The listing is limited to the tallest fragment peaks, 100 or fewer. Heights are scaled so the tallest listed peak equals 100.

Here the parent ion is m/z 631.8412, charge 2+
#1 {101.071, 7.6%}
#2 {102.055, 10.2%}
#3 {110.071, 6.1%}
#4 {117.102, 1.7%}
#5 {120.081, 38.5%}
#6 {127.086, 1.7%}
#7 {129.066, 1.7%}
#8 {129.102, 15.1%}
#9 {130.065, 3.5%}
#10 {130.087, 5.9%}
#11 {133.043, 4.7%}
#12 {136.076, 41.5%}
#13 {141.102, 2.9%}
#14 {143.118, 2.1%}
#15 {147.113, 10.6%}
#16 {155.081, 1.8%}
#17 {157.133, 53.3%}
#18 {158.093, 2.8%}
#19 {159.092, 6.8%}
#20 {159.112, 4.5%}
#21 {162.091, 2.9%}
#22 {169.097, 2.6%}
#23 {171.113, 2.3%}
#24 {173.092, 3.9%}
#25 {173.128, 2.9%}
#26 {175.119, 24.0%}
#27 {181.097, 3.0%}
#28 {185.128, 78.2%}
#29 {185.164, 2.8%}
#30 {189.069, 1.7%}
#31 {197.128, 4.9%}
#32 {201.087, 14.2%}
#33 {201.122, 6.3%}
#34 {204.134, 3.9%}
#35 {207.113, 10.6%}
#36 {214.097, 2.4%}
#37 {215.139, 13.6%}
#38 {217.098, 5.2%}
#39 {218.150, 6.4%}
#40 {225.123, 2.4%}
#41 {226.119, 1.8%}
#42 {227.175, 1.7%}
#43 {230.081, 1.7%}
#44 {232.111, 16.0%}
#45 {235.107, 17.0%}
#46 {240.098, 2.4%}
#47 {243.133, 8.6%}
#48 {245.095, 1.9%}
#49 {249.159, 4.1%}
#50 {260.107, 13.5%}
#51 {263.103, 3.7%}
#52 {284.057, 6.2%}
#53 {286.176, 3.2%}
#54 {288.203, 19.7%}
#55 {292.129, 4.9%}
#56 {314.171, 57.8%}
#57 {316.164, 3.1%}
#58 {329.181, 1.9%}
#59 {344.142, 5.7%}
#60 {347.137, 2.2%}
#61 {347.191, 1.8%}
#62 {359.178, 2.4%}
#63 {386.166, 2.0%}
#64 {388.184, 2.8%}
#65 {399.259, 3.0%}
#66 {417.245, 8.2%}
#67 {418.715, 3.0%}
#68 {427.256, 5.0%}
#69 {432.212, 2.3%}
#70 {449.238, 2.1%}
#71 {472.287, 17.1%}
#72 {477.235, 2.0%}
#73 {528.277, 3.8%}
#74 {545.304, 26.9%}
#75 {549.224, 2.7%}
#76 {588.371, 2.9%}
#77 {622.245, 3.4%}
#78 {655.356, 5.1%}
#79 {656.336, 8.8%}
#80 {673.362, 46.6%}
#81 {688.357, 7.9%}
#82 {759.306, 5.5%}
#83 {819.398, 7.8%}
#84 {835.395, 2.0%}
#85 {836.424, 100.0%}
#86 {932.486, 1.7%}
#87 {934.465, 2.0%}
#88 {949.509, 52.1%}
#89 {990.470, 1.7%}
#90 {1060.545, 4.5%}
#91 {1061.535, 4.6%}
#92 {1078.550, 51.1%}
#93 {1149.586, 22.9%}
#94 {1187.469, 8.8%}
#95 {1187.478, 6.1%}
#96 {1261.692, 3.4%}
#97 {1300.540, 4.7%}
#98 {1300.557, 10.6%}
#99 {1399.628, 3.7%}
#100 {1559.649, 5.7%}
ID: LAELYQQEIR 0.99
PTMs: none
Monoisotopic mass: 1261.6667 Da
Error: +0.9 ppm
Matched intensity: 67%
Bond coverage: 9 of 9
Residues whose order the peaks leave open: none
Annotation:
imm Q: 101.071
imm E: 102.055
imm Y: 136.076
a2: 157.133
y1-NH3: 158.093
internal AE-CO: 173.092
y1: 175.119
b2: 185.128
internal AE: 201.087
internal EL-CO: 215.139
internal EL-H2O: 225.123
internal EL: 243.133
a3: 286.176
y2: 288.203
internal YQ: 292.129
b3: 314.171
internal QQE: 386.166
a4: 399.259
y3: 417.245
y6²⁺: 418.715
b4: 427.256
internal AELY: 477.235
y4-NH3: 528.277
y4: 545.304
y5-H2O: 655.356
y5-NH3: 656.336
y5: 673.362
y6-NH3: 819.398
y6: 836.424
y7-NH3: 932.486
y7: 949.509
y8-H2O: 1060.545
y8-NH3: 1061.535
y8: 1078.550
y9: 1149.586

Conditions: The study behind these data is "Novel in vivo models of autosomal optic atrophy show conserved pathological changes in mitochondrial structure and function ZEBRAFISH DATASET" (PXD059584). Sample species: Danio rerio. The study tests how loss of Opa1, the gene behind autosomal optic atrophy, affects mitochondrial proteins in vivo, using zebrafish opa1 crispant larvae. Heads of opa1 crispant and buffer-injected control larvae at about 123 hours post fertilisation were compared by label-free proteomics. Protein cleavage by trypsin. Instrument = Q Exactive. Multiply charged fragments may be listed at their singly charged m/z, since the data were charge-deconvoluted.